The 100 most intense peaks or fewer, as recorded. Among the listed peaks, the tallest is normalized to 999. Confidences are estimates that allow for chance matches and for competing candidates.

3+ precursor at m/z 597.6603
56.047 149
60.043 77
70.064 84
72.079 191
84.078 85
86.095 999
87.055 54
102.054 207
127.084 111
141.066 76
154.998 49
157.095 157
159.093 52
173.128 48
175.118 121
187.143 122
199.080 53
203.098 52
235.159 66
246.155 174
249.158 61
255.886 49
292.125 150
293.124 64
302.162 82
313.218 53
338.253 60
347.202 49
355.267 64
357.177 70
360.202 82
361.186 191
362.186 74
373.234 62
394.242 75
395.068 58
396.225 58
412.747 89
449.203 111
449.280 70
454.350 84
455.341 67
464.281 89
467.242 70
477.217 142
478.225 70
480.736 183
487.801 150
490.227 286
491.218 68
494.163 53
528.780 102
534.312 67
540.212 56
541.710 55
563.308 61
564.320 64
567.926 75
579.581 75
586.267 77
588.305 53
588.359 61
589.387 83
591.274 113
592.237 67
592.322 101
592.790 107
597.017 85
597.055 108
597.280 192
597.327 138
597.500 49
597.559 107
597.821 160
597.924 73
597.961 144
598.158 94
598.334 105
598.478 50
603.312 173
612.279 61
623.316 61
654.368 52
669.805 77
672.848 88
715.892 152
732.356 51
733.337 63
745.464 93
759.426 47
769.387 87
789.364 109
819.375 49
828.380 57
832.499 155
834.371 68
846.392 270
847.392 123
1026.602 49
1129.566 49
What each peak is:
175.118 y1
246.155 y2
361.186 y3
490.227 y4
603.312 y5
302.162 y5^2
732.356 y6
789.364 y7
846.392 y8
355.267 b3
745.464 b7
373.234 b7^2
832.499 b8
715.892 b14^2
828.380 y8-H2O
464.281 b9-H2O^2
357.177 int. LGGE
72.079 Imm-V
86.095 Imm-L/I
102.054 Imm-E
362.186 y3 M+1
847.392 y8 M+1
First choice: KILVYGASLGGEIEDAR, probability 0.99
Molecular formula: C79H131N21O26
Precursor error: +0.9 ppm
Intensity explained: 37%
Precursor neutral mass: 1789.959 Da
Residues whose order the peaks leave open: K1-L3, V4-A7

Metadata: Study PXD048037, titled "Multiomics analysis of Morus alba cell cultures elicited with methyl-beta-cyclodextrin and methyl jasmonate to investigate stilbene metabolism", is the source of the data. The analysed material came from Morus alba. The sample: material: suspension culture cells; extract: total protein, phenol extraction, tryptic digest. Proteins were cut into peptides with trypsin. The instrument was 6550 iFunnel Q-TOF LC/MS, and the fragmentation method was CID.